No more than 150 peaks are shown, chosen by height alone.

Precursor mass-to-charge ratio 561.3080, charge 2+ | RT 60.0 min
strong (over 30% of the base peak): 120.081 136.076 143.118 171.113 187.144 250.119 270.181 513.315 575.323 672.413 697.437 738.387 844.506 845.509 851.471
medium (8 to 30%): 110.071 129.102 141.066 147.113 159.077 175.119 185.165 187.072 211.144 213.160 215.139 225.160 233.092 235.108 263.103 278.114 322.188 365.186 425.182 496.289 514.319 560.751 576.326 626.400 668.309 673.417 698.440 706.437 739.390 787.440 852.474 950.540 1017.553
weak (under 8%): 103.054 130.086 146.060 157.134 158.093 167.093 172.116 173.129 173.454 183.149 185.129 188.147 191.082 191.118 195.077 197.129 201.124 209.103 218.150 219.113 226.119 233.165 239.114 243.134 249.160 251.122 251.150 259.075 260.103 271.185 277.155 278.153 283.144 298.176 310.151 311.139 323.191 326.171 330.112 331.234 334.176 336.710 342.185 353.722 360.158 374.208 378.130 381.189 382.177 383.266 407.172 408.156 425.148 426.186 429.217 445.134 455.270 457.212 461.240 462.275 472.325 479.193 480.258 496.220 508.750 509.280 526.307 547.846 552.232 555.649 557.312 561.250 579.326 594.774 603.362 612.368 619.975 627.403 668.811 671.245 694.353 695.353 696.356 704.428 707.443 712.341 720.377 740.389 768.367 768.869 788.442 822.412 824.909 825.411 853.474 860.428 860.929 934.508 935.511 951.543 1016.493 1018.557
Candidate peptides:
  NYFALPQLR (99%)
Molecular formula: C53H80N14O13
Monoisotopic mass: 1120.6029 Da
Explained intensity: 35%
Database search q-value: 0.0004
Species: Sulfurospirillum multivorans
Peak assignments: 844.506 [y7], 250.119 [a2], 697.437 [y6], 513.315 [y4], 136.076 [imm Y], 120.081 [imm F], 845.509 [y7+i], 626.400 [y5], 425.182 [b3], 278.114 [b2], 175.119 [y1], 698.440 [y6+i], 496.289 [y4-17], 514.319 [y4+i], 251.122 [a2+i], 408.156 [b3-17], 260.103 [b2-18], 496.220 [b4], 627.403 [y5+i], 426.186 [b3+i], 479.193 [b4-17], 407.172 [b3-18], 382.177 [internal YFA], 158.093 [y1-17]
Probable second peptide in the scan: ADFDPLMIAK/2 at m/z 560.79, with 147.113 [y1], 187.072 [b2], 218.150 [y2], 331.234 [y3], 462.275 [y4], 672.413 [y6], 787.440 [y7], 934.508 [y8]

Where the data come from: Species listed for the study: Sulfurospirillum multivorans and Sulfurospirillum cavolei NBRC 109482. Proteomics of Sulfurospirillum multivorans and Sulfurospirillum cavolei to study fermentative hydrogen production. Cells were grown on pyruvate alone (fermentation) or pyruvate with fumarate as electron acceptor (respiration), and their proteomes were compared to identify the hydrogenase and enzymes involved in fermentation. Experimental condition: material: cells; extract: crude extract, short SDS gel cleanup. Enzymatic digestion was performed using trypsin. Mass spectrometer Orbitrap Fusion, fragmentation HCD.